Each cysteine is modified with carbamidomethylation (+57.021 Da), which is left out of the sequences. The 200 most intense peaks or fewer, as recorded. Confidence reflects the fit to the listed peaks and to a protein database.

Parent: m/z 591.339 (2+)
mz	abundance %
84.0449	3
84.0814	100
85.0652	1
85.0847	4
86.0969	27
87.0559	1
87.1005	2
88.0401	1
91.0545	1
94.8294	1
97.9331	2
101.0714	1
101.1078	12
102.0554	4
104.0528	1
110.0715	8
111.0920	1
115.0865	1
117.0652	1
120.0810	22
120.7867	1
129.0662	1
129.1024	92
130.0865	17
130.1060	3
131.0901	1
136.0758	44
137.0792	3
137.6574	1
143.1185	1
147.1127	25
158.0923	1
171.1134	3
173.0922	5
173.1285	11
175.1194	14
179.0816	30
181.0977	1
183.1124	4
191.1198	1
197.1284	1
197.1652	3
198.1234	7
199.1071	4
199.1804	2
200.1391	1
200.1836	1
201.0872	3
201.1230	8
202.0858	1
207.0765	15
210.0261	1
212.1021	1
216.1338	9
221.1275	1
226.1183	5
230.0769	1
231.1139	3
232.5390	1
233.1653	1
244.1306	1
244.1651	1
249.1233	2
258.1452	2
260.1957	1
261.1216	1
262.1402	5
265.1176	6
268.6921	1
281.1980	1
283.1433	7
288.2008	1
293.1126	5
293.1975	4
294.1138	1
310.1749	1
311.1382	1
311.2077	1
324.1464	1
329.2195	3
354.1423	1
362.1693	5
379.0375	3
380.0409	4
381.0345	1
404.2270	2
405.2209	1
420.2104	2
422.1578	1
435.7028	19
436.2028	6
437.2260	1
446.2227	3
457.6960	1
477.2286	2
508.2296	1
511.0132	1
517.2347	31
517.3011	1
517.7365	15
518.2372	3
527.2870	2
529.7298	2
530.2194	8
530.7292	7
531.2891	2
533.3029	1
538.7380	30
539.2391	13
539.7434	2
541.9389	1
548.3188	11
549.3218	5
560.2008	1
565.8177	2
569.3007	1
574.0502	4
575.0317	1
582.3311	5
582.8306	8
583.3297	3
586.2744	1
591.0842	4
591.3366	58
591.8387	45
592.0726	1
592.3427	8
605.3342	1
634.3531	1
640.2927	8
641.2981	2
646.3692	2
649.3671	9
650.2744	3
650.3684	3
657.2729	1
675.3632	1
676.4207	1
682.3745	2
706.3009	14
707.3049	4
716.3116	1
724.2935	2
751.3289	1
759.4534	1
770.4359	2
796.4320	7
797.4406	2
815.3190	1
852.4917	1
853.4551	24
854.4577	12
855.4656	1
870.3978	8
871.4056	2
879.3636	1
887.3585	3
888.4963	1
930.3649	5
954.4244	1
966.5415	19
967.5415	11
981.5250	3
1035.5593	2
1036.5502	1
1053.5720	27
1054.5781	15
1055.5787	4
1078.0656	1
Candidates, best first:
1) KSLGFTPYLR: 99%
Formula: C56H88N14O14
Calculated mass: 1180.6604 Da
Share of listed intensity explained: 48%
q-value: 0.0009
From protein: Vitellogenin (NEMVEDRAFT_v1g205229, A7S177)
Position in protein: 285-294
Protein's organism: Nematostella vectensis
Order not shown by the fragments: P7-Y8
Peak labels:
84.0814,Imm-K-NH3
85.0847,Imm-K-NH3 13C
86.0969,Imm-L/I
87.1005,Imm-L/I 13C
101.1078,a(1)+
120.0810,Imm-F
136.0758,Imm-Y
137.0792,Imm-Y 13C
158.0923,y(1)-NH3+
175.1194,y(1)+
198.1234,b(2)-H2O+
199.1071,b(2)-NH3+
216.1338,b(2)+
258.1452,SLG internal
288.2008,y(2)+
311.2077,b(3)-H2O+
329.2195,b(3)+
362.1693,TPY internal
527.2870,y(9)++
531.2891,y(4)-NH3+
533.3029,b(5)+
548.3188,y(4)+
549.3218,y(4)+ 13C
582.3311,precursor-H2O++
591.3366,precursor++
591.8387,precursor++ 13C
592.3427,precursor++ 13C2
634.3531,b(6)+
649.3671,y(5)+
650.3684,y(5)+ 13C
796.4320,y(6)+
797.4406,y(6)+ 13C
853.4551,y(7)+
854.4577,y(7)+ 13C
855.4656,y(7)+ 13C2
966.5415,y(8)+
967.5415,y(8)+ 13C
1035.5593,y(9)-H2O+
1036.5502,y(9)-NH3+
1053.5720,y(9)+
1054.5781,y(9)+ 13C
1055.5787,y(9)+ 13C2

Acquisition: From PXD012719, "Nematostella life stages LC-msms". Species sampled: Nematostella vectensis. Eggs dejellied with cysteine; lysis in 8 M urea/ammonium bicarbonate, DTT/iodoacetamide, trypsin digestion, C18 StageTip desalting; nanoUHPLC 180-min gradient on 50 cm PepMap C18, Q Exactive Plus, data-dependent top-15 HCD. The protease here was trypsin. The fragments were produced by HCD.